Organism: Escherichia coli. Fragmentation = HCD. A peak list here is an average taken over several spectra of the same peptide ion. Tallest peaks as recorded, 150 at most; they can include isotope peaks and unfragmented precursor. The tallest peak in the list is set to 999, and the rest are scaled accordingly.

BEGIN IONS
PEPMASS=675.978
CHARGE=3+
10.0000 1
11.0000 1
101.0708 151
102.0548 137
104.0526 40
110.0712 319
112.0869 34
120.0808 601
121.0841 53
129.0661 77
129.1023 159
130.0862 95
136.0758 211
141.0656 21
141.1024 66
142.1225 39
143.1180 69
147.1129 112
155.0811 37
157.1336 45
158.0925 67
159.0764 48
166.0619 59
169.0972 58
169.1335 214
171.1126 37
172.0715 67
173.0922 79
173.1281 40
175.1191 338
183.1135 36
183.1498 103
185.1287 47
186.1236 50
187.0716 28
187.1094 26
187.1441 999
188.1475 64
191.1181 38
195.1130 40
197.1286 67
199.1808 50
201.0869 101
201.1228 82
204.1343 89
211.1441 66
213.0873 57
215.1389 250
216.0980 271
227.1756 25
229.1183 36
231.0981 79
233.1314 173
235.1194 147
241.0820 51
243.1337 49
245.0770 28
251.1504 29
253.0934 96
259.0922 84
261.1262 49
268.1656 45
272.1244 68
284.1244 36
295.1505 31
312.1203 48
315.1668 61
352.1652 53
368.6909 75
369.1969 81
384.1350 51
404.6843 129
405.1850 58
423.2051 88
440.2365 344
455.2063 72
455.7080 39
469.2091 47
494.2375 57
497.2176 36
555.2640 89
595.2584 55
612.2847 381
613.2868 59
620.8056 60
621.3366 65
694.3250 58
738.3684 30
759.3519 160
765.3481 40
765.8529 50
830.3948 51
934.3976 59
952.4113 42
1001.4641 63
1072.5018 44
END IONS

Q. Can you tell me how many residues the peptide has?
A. 20 residues.

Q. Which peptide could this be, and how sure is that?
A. AEAAVHDM[+15.9949]LAGNAFGDAGHR
Match confidence: high

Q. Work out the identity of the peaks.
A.
| m/z | ion |
|---|---|
| 175.1191 | y1 |
| 369.1969 | y3 |
| 440.2365 | y4 |
| 555.2640 | y5 |
| 612.2847 | y6 |
| 759.3519 | y7 |
| 830.3948 | y8 |
| 1001.4641 | y10 |
| 1072.5018 | y11 |
| 201.0869 | b2 |
| 272.1244 | b3 |
| 694.3250 | b7 |
| 158.0925 | y1-NH3 |
| 295.1505 | y2-NH3 |
| 423.2051 | y4-NH3 |
| 595.2584 | y6-NH3 |
| 173.0922 | a2 |
| 352.1652 | VHD internal |
| 102.0548 | imm E |
| 104.0526 | imm M |
| 110.0712 | imm H |
| 112.0869 | imm R-NH3 |
| 120.0808 | imm F |
| 121.0841 | imm F isotope |
| 613.2868 | y6 isotope |